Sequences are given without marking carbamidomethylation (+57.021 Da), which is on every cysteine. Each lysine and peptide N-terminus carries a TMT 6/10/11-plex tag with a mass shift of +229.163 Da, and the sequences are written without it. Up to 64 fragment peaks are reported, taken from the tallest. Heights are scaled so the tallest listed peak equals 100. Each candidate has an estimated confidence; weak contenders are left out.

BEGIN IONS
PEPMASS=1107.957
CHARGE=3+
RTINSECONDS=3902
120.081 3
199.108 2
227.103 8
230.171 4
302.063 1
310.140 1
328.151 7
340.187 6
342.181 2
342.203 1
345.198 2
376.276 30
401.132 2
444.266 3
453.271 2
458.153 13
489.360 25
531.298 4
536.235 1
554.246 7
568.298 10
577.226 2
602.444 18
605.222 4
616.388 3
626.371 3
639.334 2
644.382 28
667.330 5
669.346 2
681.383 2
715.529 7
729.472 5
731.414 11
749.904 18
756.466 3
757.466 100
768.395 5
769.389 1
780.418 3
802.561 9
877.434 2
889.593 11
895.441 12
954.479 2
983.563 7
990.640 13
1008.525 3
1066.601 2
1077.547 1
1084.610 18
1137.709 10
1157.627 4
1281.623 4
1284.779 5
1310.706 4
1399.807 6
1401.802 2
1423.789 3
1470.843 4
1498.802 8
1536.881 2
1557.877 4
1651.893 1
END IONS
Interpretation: DVSLIPETPEILDLSADFFTSSLLLK (0.99)
PTMs: only the fixed ones
Molecular formula: C148[13C]8H251N29[15N]2O47
Monoisotopic mass: 3320.8413 Da
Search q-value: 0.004
Protein: Leukemia inhibitory factor receptor (Lifr, P42703)
Position in protein: 126-151
Precursor neutral mass: 3320.849 Da
Residues the ladder does not order: P6-E7, P9-E10
Labelled peaks: {"y1": 376.276, "y2": 489.360, "y3": 602.444, "y4": 715.529, "y5": 802.561, "y6": 889.593, "y7": 990.640, "y8": 1137.709, "y9": 1284.779, "y10": 1399.807, "y11": 1470.843, "y12": 1557.877, "b1": 345.198, "b2": 444.266, "b3": 531.298, "b4": 644.382, "b5": 757.466, "b7": 983.563, "b8": 1084.610, "b10": 1310.706, "b11": 1423.789, "b12": 1536.881, "b13": 1651.893, "b4-H2O": 626.371, "b8-H2O": 1066.601, "a4": 616.388, "a5": 729.472, "internal-TP": 199.108, "internal-PE": 227.103, "internal-PET-H2O": 310.140, "internal-PET": 328.151, "internal-IPE": 340.187, "internal-ILD": 342.203, "internal-LIPE": 453.271, "internal-PETPE": 554.246, "internal-PEILD": 568.298, "internal-PETPEI": 667.330, "internal-PEILDL": 681.383, "Imm-F": 120.081, "whole tag": 230.171}

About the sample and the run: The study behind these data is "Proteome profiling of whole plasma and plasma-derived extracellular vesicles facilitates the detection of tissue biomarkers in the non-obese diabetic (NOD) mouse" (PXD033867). The sample is from Mus musculus. Conditions of this sample: strain: NOD; fraction: HiRIEF fraction 01. The proteins underwent trypsin digestion. Instrument and fragmentation method: Q Exactive HF, HCD.